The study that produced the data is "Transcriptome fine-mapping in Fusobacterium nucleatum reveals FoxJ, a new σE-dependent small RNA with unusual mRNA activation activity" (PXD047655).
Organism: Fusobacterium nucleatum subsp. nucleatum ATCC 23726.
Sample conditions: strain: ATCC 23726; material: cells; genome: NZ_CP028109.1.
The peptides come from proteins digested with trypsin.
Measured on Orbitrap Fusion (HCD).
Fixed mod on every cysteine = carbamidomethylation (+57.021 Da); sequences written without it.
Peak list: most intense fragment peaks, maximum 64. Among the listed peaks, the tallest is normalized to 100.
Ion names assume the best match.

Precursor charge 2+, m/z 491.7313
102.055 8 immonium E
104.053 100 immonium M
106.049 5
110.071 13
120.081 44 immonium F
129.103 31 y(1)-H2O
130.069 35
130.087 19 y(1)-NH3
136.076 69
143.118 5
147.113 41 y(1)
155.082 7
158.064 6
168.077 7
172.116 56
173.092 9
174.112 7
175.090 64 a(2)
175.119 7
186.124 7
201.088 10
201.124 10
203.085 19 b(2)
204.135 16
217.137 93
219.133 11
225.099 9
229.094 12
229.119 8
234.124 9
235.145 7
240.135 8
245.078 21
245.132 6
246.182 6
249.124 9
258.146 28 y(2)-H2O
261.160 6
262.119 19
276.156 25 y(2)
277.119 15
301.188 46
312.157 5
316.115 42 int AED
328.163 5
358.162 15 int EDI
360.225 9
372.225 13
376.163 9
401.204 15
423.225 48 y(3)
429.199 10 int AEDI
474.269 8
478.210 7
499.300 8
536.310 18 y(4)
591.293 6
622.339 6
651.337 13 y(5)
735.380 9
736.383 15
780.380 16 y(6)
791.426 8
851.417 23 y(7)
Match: MAEDIFEK, probability 0.99
Formula: C43H67N9O15S
Calculated monoisotopic mass: 981.4477 Da
Precursor mass error: +0.3 ppm
Cleavages seen: 7 of 7
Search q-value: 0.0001
Protein's organism: Fusobacterium nucleatum
Precursor neutral mass: 981.448 Da